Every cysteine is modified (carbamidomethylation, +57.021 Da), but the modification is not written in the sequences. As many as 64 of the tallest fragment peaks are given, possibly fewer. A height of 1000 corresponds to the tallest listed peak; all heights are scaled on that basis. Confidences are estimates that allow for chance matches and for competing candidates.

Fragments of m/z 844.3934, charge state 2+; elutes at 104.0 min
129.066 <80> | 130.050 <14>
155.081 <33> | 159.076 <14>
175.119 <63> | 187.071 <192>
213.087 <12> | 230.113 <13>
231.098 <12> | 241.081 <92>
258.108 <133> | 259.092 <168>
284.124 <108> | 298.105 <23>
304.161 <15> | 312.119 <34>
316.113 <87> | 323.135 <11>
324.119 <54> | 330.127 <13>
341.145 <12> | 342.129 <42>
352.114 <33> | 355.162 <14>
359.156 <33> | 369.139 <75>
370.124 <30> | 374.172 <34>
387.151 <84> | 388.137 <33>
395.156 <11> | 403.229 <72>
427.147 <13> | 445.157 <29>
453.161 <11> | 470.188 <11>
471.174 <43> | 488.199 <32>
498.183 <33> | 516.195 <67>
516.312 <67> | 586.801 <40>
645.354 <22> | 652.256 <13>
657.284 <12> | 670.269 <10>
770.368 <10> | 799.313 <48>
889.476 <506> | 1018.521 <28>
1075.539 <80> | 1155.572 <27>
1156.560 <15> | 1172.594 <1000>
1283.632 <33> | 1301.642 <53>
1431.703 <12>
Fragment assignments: 129.066 is b2, 155.081 is PG internal, 159.076 is GE-28 internal, 175.119 is y1, 187.071 is GE internal, 230.113 is a3, 231.098 is EE-28 internal, 241.081 is EE-18 internal, 258.108 is b3, 259.092 is EE internal, 284.124 is EPG internal, 298.105 is GEE-18 internal, 304.161 is y2, 316.113 is GEE internal, 359.156 is a4, 369.139 is b4-18, 370.124 is EEE-18 internal, 374.172 is EPF internal, 387.151 is b4, 388.137 is EEE internal, 403.229 is y3, 445.157 is GEEE internal, 488.199 is a5, 498.183 is b5-18, 516.195 is b5, 516.312 is y4, 586.801 is y10(2+), 645.354 is y5, 652.256 is b7-18, 657.284 is PGEPFE internal, 670.269 is b7, 799.313 is b8, 889.476 is y7, 1018.521 is y8, 1075.539 is y9, 1155.572 is y10-17, 1172.594 is y10, 1283.632 is y11-18, 1301.642 is y11
Top hit: AGEEEPGEPFEIVER
How sure: 99%
Theoretical neutral mass: 1686.7737 Da
Precursor mass error: -0.9 ppm
Matched intensity: 91%
Cleavages seen: 12 of 14
From protein: Ankyrin-2 (Ank2, Q8C8R3)
Measured neutral mass: 1686.772 Da
Order taken from the database: A1-G2, P9-F10

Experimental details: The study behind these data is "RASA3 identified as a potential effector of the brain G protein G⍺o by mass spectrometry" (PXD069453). The sample was taken from Mus musculus. Sample details: material: whole brain lysate immunoprecipitate; treatment: control IgG IP; extract: gel plug in-gel tryptic digest. Digestion of the proteins employed trypsin. Spectrometer: Q Exactive Plus.